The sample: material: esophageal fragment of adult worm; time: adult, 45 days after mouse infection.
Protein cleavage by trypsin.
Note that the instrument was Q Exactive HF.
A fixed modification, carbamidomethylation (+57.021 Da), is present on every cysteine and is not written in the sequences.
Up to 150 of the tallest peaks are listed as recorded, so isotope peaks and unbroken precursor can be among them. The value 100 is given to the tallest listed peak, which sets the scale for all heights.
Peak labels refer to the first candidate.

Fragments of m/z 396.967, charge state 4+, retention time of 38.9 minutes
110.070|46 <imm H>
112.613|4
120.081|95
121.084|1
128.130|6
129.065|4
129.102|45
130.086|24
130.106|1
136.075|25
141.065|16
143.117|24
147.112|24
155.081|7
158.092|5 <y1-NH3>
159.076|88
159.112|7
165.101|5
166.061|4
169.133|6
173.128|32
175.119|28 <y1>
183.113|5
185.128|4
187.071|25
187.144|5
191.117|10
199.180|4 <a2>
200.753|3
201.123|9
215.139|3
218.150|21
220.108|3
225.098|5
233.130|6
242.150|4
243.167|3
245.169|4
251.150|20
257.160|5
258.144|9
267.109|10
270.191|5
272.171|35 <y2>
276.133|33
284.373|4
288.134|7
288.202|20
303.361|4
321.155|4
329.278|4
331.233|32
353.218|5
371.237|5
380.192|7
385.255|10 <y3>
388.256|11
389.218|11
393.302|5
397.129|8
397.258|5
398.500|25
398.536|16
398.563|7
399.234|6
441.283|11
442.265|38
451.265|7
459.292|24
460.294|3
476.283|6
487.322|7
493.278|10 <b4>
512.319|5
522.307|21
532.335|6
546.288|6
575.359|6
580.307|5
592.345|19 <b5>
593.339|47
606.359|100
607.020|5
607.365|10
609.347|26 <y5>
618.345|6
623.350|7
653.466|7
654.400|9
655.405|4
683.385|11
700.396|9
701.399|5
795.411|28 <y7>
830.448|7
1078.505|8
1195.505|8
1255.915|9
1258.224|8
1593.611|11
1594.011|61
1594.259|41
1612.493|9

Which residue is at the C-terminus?
Arginine, written R.

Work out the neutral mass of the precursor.
With 1.00728 as the proton mass, (m/z − 1.00728) × 4 = 1583.839 Da.

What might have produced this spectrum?
LLHEVTPGESHIPR [secure]
Probably co-isolated: IRELTSVLQK (3+), giving 147.11 y1, 270.19 b2, 388.26 y3, 399.23 b3, 487.32 y4, 512.32 b4, 700.40 b6